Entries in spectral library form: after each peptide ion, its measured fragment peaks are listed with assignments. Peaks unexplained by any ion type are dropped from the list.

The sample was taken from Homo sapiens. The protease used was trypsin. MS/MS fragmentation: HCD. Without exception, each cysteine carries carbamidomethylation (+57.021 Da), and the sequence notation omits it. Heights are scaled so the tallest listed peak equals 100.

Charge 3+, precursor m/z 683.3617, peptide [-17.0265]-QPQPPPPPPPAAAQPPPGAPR
[691.388, 100] y7
[337.150, 67] b3
[346.198, 43] y7++
[101.071, 15] imm(Q)
[594.336, 15] y6
[710.888, 12] y15++
[297.671, 12] y6++
[759.917, 12] y16++ iso1
[434.203, 11] b4
[497.283, 11] y5
[759.414, 11] y16++
[662.363, 11] y14++
[819.447, 9] y8
[209.092, 8] b2
[503.262, 6] a5
[200.103, 6] int(AQ)
[808.440, 6] y17++ iso1
[807.938, 5] y17++
[195.113, 5] int(PP)
[143.082, 5] int(AA)
[613.835, 4] y13++
[890.485, 4] y9
[531.255, 4] b5
[271.139, 4] int(AAQ)
[628.308, 4] b6
[856.466, 4] y18++
[1129.613, 4] y12
[802.420, 3] y8-NH3
[115.087, 3] int(AA-CO)
[191.082, 3] b2-H2O
[600.313, 3] a6
[292.166, 3] int(PPP)
[167.118, 3] int(PP-CO)
[181.097, 3] a2
[557.307, 3] int(PPPPPA)
Certainty: 99%